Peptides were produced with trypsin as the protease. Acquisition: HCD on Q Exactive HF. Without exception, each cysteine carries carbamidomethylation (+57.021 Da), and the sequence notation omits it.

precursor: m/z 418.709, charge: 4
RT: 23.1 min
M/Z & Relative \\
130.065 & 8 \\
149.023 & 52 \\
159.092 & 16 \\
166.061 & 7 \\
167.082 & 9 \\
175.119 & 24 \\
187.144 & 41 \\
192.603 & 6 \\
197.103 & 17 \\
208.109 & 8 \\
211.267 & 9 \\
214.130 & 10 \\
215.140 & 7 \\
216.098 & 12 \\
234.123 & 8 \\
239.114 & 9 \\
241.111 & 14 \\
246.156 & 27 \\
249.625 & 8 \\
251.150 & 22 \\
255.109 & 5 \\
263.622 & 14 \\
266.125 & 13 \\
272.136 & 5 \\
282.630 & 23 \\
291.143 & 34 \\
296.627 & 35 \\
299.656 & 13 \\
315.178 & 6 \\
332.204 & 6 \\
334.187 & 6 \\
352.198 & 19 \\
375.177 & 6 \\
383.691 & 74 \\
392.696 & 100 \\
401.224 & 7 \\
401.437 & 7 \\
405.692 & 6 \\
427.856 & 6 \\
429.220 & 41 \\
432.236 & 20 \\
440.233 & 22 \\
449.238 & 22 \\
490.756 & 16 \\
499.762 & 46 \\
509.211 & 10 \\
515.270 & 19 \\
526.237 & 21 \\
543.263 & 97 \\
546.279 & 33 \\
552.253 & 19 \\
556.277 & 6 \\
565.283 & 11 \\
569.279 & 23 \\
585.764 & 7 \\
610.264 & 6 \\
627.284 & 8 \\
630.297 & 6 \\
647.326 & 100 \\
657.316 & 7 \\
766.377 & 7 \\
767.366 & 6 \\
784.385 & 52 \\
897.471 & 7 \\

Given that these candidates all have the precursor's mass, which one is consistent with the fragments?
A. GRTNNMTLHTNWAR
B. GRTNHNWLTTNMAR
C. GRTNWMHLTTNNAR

A. Matched b and y ion counts: 16 for A, 5 for B and 5 for C.

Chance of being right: 99%
Identified fragments:
159.092	W immonium
175.119	y1
187.144	int(TL-28)
197.103	b2-17
208.109	y3-17^2
214.130	b2
215.140	int(TL)
216.098	int(TN)
239.114	int(HT)
246.156	y2
251.150	int(LH)
263.622	b5-17^2
272.136	b5^2
315.178	b3
334.187	int(TLH-18)
352.198	int(TLH)
383.691	y6-18^2
392.696	y6^2
401.224	a4
429.220	b4
432.236	y3
440.233	y7-18^2
449.238	y7^2
490.756	y8-18^2
499.762	y8^2
515.270	a5
526.237	b5-17
543.263	b5
546.279	y4
556.277	y9-18^2
565.283	y9^2
630.297	y5-17
647.326	y5
766.377	y6-18
767.366	y6-17
784.385	y6
897.471	y7